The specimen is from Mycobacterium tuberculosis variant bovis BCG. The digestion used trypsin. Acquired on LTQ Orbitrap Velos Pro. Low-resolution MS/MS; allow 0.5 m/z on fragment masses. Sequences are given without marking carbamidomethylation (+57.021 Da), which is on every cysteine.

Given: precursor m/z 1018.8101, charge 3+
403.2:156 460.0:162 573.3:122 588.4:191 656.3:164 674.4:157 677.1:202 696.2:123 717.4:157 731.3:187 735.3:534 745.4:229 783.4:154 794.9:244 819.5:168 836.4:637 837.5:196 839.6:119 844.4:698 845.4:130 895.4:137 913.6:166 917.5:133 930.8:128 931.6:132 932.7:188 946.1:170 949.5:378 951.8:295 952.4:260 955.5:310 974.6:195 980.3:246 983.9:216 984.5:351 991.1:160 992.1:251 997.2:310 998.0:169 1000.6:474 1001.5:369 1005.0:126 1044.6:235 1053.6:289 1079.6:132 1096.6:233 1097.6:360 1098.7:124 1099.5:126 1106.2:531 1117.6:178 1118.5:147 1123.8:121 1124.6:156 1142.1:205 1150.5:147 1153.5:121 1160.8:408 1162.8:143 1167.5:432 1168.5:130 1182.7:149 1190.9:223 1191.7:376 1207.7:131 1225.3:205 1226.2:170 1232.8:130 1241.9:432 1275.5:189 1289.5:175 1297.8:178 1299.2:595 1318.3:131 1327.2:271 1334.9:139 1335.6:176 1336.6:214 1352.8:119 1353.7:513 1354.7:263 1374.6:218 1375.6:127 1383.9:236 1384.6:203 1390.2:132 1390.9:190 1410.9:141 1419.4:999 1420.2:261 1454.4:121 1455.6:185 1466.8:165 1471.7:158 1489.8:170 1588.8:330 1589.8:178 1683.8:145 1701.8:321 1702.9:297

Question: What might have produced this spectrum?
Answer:
#1 VTDAADTGLSDASADVVIGEAM(ox)LTM(ox)QGNAAK | 99%

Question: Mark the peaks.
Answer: 403.2 [y_4]; 573.3 [b_6]; 588.4 [y_6]; 674.4 [b_7]; 731.3 [b_8]; 735.3 [y_7]; 745.4 [b_16(2+)]; 783.4 [y_15(2+)]; 794.9 [b_17(2+)]; 836.4 [y_8]; 837.5 [y_8 13C]; 844.4 [b_9]; 845.4 [b_9 13C]; 949.5 [y_9]; 1005.0 [y_20(2+)]; 1044.6 [b_22-H2O(2+)]; 1053.6 [b_22(2+) or y_21-H2O(2+)]; 1096.6 [y_10]; 1106.2 [y_22(2+)]; 1117.6 [b_12]; 1118.5 [b_12 13C]; 1150.5 [y_11-NH3]; 1160.8 [b_24(2+)]; 1162.8 [y_23(2+)]; 1167.5 [y_11]; 1168.5 [y_11 13C]; 1241.9 [y_25(2+)]; 1275.5 [b_14]; 1299.2 [y_26(2+)]; 1334.9 [y_27(2+)]; 1335.6 [y_13-H2O]; 1336.6 [y_13-NH3]; 1353.7 [y_13]; 1354.7 [y_13 13C]; 1374.6 [b_28-H2O(2+)]; 1383.9 [b_28(2+)]; 1419.4 [b_29(2+)]; 1466.8 [y_14]; 1588.8 [b_17]; 1589.8 [b_17 13C]; 1683.8 [b_18-H2O]; 1701.8 [b_18]; 1702.9 [b_18 13C]